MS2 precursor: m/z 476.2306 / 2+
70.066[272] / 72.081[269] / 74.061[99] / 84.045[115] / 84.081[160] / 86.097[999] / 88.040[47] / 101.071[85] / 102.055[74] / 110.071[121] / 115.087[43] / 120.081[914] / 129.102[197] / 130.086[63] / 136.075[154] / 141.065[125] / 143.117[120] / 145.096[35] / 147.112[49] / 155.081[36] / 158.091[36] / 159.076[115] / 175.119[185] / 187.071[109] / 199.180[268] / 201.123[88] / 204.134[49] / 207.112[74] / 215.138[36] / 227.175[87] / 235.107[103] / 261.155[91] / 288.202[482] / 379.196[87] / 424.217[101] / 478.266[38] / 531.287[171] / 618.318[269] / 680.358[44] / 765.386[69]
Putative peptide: ADFSGADLR - 99%
Mods: none
Error: +0.9 ppm
Explained intensity: 55%
Bond coverage: 5 of 8
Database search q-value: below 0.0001
Source protein: Pentapeptide repeat-containing protein (PTTT1_LOCUS52444, A0A8J9XA72)
Protein positions: 25-33
Taxon: Phaeodactylum tricornutum
Order taken from the database: A1-D2, G5-D7
Fragment assignments: imm. L/I (86.097); imm. D (88.040); imm. F (120.081); y1-17 (158.091); a2 (159.076); y1 (175.119); b2 (187.071); FS-28 internal (207.112); FS internal (235.107); y2 (288.202); y5 (531.287); y6 (618.318); y7 (765.386)

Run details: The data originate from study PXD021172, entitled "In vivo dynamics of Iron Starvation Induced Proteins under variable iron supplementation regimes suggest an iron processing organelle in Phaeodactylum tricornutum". The sample was prepared from Phaeodactylum tricornutum. Sample conditions: material: cells. Enzyme: trypsin. Instrument = Q Exactive Plus.